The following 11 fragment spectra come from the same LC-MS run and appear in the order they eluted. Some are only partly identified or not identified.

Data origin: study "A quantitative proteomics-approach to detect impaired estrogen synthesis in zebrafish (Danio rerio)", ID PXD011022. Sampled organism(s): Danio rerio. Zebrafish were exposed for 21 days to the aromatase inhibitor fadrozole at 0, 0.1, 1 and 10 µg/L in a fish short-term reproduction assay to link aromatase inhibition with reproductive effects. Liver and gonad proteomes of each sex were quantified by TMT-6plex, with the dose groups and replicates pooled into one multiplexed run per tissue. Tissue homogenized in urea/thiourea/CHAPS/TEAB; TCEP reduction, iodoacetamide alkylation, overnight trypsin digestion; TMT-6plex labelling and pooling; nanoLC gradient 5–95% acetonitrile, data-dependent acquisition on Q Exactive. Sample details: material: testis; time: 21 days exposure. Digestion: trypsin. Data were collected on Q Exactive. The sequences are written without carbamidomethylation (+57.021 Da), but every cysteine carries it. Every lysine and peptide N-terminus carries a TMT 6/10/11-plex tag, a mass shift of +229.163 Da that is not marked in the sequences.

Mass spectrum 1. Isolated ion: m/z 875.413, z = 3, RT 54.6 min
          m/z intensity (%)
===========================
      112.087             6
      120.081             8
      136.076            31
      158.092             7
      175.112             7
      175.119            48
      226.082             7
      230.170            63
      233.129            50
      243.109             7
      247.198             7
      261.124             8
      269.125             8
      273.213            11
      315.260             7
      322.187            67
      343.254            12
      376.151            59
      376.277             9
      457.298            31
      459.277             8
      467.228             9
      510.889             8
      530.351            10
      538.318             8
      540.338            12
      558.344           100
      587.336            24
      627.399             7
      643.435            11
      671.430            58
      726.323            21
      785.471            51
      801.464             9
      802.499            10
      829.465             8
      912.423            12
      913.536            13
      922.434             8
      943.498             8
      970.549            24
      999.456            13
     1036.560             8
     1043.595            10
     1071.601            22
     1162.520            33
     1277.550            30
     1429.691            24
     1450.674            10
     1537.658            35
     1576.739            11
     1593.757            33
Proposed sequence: INTLNQGTP[+15.9949]YDYSSVMQYER, 0.90
Organism: Danio rerio
Peak annotations: 112.087 -> imm. R-NH3, 136.076 -> imm. Y, 158.092 -> y1-NH3, 175.119 -> y1, 230.170 -> cleaved tag, 243.109 -> int(NQ), 315.260 -> a1, 343.254 -> b1, 457.298 -> b2, 467.228 -> y3, 530.351 -> a3, 540.338 -> b3-H2O, 558.344 -> b3, 643.435 -> a4, 671.430 -> b4, 726.323 -> y5, 785.471 -> b5, 912.423 -> y7, 913.536 -> b6, 970.549 -> b7, 999.456 -> y8, 1071.601 -> b8, 1162.520 -> y9, 1277.550 -> y10

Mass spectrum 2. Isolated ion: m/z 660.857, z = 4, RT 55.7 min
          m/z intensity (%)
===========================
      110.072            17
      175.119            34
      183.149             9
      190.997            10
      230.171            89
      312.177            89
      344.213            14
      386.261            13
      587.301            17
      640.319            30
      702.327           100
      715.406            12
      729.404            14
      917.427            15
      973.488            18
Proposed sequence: NNEDVDAIKPLFSVNVDHR, 0.90
Organism: Danio rerio
Peak annotations: 110.072 -> imm. H, 175.119 -> y1, 230.171 -> cleaved tag, 312.177 -> y2, 344.213 -> b1, 587.301 -> b3, 640.319 -> y5, 702.327 -> b4, 729.404 -> b9++, 973.488 -> y8

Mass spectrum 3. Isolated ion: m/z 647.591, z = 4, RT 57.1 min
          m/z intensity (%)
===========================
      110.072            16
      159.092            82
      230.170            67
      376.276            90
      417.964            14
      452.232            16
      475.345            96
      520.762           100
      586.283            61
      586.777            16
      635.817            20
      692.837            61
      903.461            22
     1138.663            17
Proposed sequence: RMEQEHMVNWVEQSVVK, 0.90
Organism: Danio rerio
Peak annotations: 110.072 -> imm. H, 159.092 -> imm. W, 230.170 -> cleaved tag, 376.276 -> y1, 452.232 -> b5++, 475.345 -> y2, 520.762 -> b6++, 586.283 -> b7++, 635.817 -> b8++, 692.837 -> b9++, 903.461 -> b5

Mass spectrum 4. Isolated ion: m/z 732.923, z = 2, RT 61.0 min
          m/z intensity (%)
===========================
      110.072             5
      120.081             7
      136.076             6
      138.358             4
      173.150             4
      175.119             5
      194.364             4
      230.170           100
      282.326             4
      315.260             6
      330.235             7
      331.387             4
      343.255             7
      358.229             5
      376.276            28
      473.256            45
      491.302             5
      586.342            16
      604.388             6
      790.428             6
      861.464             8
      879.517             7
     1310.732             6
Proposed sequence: QDLFGALDK, 0.99
Organism: Danio rerio
Peak annotations: 120.081 -> imm. F, 230.170 -> cleaved tag, 330.235 -> a1, 358.229 -> b1, 376.276 -> y1, 473.256 -> b2, 491.302 -> y2, 586.342 -> b3, 604.388 -> y3, 790.428 -> b5, 861.464 -> b6, 879.517 -> y6

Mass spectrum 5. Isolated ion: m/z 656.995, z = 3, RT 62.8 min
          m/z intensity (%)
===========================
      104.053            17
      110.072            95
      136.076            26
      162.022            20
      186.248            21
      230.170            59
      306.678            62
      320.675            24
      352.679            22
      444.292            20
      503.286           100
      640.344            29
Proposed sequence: LCHMYYNWQGIVR, 0.90
Organism: Danio rerio
Peak annotations: 104.053 -> imm. M, 110.072 -> imm. H, 136.076 -> imm. Y, 230.170 -> cleaved tag, 320.675 -> b3++, 444.292 -> y4, 503.286 -> b2, 640.344 -> b3

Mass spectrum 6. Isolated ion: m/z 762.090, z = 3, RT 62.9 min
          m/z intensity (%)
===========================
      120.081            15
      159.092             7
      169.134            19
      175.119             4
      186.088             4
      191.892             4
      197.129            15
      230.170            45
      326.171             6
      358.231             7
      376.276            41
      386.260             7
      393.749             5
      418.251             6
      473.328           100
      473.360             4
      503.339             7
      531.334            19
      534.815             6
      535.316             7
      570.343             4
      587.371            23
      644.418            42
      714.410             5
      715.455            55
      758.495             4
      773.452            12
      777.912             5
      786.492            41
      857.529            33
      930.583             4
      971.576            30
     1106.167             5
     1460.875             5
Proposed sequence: TSILAAANPVESQWNPK, 0.99
Organism: Danio rerio
Peak annotations: 159.092 -> imm. W, 169.134 -> int(PV-CO), 186.088 -> int(AN), 197.129 -> int(PV), 230.170 -> cleaved tag, 326.171 -> int(PVE), 376.276 -> y1, 418.251 -> b2, 473.328 -> y2, 503.339 -> a3, 531.334 -> b3, 570.343 -> y3-NH3, 587.371 -> y3, 644.418 -> b4, 715.455 -> b5, 758.495 -> a6, 773.452 -> y4, 786.492 -> b6, 857.529 -> b7, 971.576 -> b8

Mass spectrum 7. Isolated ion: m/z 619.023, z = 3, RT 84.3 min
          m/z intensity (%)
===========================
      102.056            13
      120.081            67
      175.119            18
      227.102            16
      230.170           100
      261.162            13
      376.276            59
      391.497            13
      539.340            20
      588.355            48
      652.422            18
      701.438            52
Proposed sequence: ITSGLFEPELYK, 0.90
Organism: Danio rerio
Peak annotations: 102.056 -> imm. E, 120.081 -> imm. F, 227.102 -> int(EP), 230.170 -> cleaved tag, 261.162 -> int(LF), 376.276 -> y1, 539.340 -> y2, 588.355 -> b4, 652.422 -> y3, 701.438 -> b5

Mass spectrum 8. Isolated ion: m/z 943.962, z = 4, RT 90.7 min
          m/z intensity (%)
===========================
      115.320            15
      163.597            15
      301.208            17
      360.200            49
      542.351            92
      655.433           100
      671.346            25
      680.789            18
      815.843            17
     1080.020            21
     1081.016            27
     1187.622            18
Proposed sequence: ALGALVDSCAPGLCPDWDSWDQTKPVDNAR, 0.60
Peak annotations: 301.208 -> b1, 360.200 -> y3, 542.351 -> b4, 655.433 -> b5, 671.346 -> y6, 1080.020 -> y16++, 1187.622 -> b10

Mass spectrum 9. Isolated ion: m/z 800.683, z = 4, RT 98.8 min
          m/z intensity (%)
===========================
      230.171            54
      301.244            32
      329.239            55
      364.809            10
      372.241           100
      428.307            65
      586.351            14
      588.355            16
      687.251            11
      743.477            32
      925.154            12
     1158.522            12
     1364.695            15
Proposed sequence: VVPPLDEDGRDLLGQMLTYDPNKR, 0.60
Peak annotations: 230.171 -> cleaved tag, 301.244 -> a1, 329.239 -> b1, 372.241 -> y4++, 428.307 -> b2, 743.477 -> y4

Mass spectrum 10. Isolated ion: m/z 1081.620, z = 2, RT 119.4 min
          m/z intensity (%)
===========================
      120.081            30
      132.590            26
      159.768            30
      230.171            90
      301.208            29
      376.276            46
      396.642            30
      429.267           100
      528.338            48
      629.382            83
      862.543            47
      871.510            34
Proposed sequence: AAGVTIEPFWPGLFAK, 0.90
Organism: Danio rerio
Peak annotations: 120.081 -> imm. F, 230.171 -> cleaved tag, 301.208 -> b1, 376.276 -> y1, 429.267 -> b3, 528.338 -> b4, 629.382 -> b5, 871.510 -> b7

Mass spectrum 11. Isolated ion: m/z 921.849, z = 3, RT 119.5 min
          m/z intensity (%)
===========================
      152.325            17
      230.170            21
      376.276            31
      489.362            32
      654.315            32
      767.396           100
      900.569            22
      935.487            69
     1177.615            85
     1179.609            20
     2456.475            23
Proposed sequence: CTYLPALEPLLYEAPSNILK, 0.90
Organism: Danio rerio
Peak annotations: 230.170 -> cleaved tag, 376.276 -> y1, 489.362 -> y2, 654.315 -> b3, 767.396 -> b4, 900.569 -> y6, 935.487 -> b6, 1177.615 -> b8